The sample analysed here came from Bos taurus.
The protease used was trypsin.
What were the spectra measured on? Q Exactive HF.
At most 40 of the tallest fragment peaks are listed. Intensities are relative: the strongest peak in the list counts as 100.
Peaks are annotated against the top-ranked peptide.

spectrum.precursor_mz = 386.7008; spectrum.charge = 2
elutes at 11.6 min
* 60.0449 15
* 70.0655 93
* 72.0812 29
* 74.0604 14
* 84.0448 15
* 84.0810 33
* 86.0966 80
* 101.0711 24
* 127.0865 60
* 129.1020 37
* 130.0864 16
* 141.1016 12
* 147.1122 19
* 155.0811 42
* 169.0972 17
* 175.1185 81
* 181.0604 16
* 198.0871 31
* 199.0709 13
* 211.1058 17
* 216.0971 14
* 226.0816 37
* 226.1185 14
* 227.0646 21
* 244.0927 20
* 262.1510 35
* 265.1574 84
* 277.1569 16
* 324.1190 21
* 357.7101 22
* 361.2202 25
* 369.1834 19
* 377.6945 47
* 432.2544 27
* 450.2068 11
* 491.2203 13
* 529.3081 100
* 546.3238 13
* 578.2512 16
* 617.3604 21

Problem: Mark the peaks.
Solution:
175.12  y1 +R
262.15  y2 +S
361.22  y3 +V
432.25  y4 +A
529.31  y5 +P
265.16  y5++
244.09  b2 +QD
226.08  b2-H2O
227.06  b2-NH3
324.12  b3-NH3
101.07  a1
216.10  a2
377.69  parent-H2O++
141.10  internal PA-CO
169.10  internal PA
60.04  imm. S
70.07  imm. P
72.08  imm. V
84.04  imm. Q-NH3

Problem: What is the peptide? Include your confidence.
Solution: QDPAVSR [almost certain, 99%]

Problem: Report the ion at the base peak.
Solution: m/z 529.3081 is labelled y5, which refers to the last 5 residues (PAVSR), charge 1+.

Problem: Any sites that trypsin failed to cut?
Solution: No.